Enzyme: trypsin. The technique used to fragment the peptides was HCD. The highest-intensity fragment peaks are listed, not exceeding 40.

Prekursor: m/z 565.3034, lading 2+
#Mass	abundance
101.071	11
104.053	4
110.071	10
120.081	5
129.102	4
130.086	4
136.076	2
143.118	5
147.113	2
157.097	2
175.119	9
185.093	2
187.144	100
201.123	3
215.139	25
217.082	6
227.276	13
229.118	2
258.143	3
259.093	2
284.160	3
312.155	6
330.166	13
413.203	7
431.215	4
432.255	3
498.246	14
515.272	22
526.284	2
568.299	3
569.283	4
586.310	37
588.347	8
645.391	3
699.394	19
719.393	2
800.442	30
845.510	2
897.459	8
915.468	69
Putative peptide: TLDTIAPGWR
Match confidence: 99%
Other candidates: none
Modified residues: none
Calculated mass: 1128.5928 Da
Error: -0.5 ppm
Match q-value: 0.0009
Termini: one end was not made by the enzyme
Order not shown by the fragments: T1-L2, P7-W9
Peak assignments:
y1 175.119
a2 187.144
int(LD-CO) 201.123
b2 215.139
int(DT) 217.082
int(LD) 229.118
b3-H2O 312.155
b3 330.166
b4-H2O 413.203
b4 431.215
y4-NH3 498.246
y4 515.272
b5-H2O 526.284
y5-NH3 569.283
y5 586.310
y6 699.394
y7 800.442
y8-H2O 897.459
y8 915.468